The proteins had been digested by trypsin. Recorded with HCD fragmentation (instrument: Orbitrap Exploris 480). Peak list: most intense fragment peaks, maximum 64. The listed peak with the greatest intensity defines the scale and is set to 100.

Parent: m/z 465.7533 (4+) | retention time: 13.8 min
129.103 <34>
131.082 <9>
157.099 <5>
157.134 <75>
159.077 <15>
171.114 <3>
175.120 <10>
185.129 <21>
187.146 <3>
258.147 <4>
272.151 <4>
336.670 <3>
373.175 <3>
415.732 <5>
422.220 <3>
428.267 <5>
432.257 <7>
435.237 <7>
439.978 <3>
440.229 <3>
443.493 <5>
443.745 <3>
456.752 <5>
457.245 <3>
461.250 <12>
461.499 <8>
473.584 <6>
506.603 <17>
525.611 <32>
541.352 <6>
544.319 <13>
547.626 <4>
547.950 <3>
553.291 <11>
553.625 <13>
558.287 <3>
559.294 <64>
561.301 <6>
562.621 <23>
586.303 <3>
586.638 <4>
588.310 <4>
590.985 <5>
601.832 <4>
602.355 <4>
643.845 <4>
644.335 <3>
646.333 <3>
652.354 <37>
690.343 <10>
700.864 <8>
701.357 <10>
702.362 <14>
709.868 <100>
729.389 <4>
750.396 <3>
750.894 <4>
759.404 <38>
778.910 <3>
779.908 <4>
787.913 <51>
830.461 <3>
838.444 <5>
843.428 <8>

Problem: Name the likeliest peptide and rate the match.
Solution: ALTGVDTDRLKEEKER - near certain, 99%

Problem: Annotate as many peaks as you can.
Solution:
mz,ion
709.868,y11^2
157.134,a2
559.294,y14^3
787.913,y13^2
759.404,y12^2
652.354,y10^2
129.103,int. GV-28
525.611,y13^3
185.129,b2
506.603,y12^3
159.077,int. TG
544.319,y8^2
461.250,parent-18^4
701.357,y11-17^2
175.120,y1
690.343,y5
131.082,int. TG-28
461.499,parent-17^4
700.864,y11-18^2
435.237,y10^3
432.257,y3
473.584,y11^3
561.301,y4
838.444,y14^2
157.099,int. GV
643.845,y10-17^2
272.151,y4-18^2
258.147,int. KE
750.894,y12-17^2
601.832,y9^2
750.396,y12-18^2
373.175,int. TGVD
336.670,y5-18^2

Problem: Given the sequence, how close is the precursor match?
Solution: Calculated m/z 465.7510 implies an error of +5.0 ppm.

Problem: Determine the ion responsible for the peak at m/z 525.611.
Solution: m/z 525.611 is y13^3: the last 13 residues (GVDTDRLKEEKER), charge 3+.